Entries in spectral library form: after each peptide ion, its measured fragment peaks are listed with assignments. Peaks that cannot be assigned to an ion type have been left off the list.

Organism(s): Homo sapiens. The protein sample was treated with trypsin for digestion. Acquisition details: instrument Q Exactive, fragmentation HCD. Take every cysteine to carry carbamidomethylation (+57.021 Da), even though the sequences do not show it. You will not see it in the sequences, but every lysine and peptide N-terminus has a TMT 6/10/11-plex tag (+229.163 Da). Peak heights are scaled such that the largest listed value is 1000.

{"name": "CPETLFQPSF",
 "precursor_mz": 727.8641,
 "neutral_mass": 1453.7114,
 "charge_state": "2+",
 "data": [[101.071,59,"imm. Q"],[120.081,607,"imm. F"],[157.097,370,"internal PS-CO"],[166.086,156,"y_1"],[167.082,51,"internal PS-H2O"],[185.092,545,"internal PS"],[209.092,53,"internal PE-H2O"],[227.103,53,"internal PE"],[230.170,167,"whole tag"],[235.108,46,"y_2-H2O"],[253.119,527,"y_2"],[276.134,98,"internal FQ"],[310.140,53,"internal PET-H2O"],[313.151,25,"internal QPS"],[328.151,88,"internal PET"],[332.161,39,"y_3-H2O"],[350.171,645,"y_3"],[362.207,252,"a_1"],[390.202,823,"b_1"],[441.235,45,"internal PETL"],[460.219,83,"y_4-H2O"],[487.256,23,"b_2"],[588.303,115,"a_3"],[616.298,417,"b_3"],[689.351,177,"a_4"],[699.335,286,"b_4-H2O"],[717.346,1000,"b_4"],[802.435,304,"a_5"],[812.419,138,"b_5-H2O"],[830.430,866,"b_5"],[949.503,175,"a_6"],[977.498,323,"b_6"],[1077.561,70,"a_7"],[1105.556,123,"b_7"]]}
Conf.: 0.99

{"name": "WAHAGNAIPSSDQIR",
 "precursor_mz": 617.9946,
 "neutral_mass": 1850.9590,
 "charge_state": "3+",
 "data": [[101.071,63,"imm. Q"],[110.071,408,"imm. H"],[158.092,73,"y_1-NH3"],[175.119,390,"y_1"],[230.170,614,"whole tag"],[243.109,110,"internal AGN"],[312.677,533,"b_3++"],[348.195,235,"b_4++"],[376.706,283,"b_5++"],[399.235,59,"y_3-NH3"],[416.262,210,"y_3"],[433.728,998,"b_6++"],[469.246,425,"b_7++"],[469.748,425,"b_7++ isotope"],[487.287,370,"b_2"],[596.352,62,"a_3"],[624.347,238,"b_3"],[705.354,162,"y_6"],[785.386,73,"y_7-NH3"],[802.407,1000,"y_7"],[866.448,71,"b_6"],[937.487,73,"b_7"]]}
Conf.: 0.99

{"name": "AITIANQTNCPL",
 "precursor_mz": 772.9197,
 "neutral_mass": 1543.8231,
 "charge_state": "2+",
 "data": [[133.043,132,"imm. C(cam)"],[158.093,42,"internal AN-CO"],[186.087,49,"internal AN"],[216.098,63,"internal TN"],[229.155,1000,"y_2"],[230.170,318,"whole tag"],[243.109,60,"internal NQ"],[273.213,62,"a_1"],[275.081,59,"internal NC"],[301.208,243,"b_1"],[371.175,78,"y_3-H2O"],[376.129,42,"internal TNC"],[386.298,58,"a_2"],[389.186,99,"y_3"],[414.293,290,"b_2"],[497.330,119,"b_3-H2O"],[515.341,575,"b_3"],[600.430,95,"a_4"],[610.415,112,"b_4-H2O"],[628.425,448,"b_4"],[699.463,406,"b_5"],[813.507,199,"b_6"],[814.508,209,"b_6 isotope"],[941.564,101,"b_7"],[942.569,106,"b_7 isotope"]]}
Conf.: 0.99

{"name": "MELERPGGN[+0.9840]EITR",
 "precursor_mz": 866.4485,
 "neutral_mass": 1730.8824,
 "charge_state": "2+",
 "data": [[158.093,137,"y_1-NH3"],[175.119,801,"y_1"],[215.139,76,"internal IT"],[230.170,546,"whole tag"],[259.140,189,"y_2-NH3"],[276.167,119,"y_2"],[327.130,110,"internal PGGN[+0.9840]"],[333.217,161,"a_1"],[361.211,253,"b_1"],[389.251,239,"y_3"],[456.173,80,"internal PGGN[+0.9840]E"],[490.254,290,"b_2"],[500.284,114,"y_4-H2O"],[518.293,1000,"y_4"],[569.260,70,"internal PGGN[+0.9840]EI"],[603.337,124,"b_3"],[607.806,265,"b_9++"],[615.311,219,"y_5-H2O"],[633.322,72,"y_5"],[732.383,234,"b_4"],[844.417,211,"y_8"],[871.460,190,"b_5-NH3"],[1214.608,255,"b_9"],[1540.750,79,"b_12-NH3"]]}
Conf.: 0.99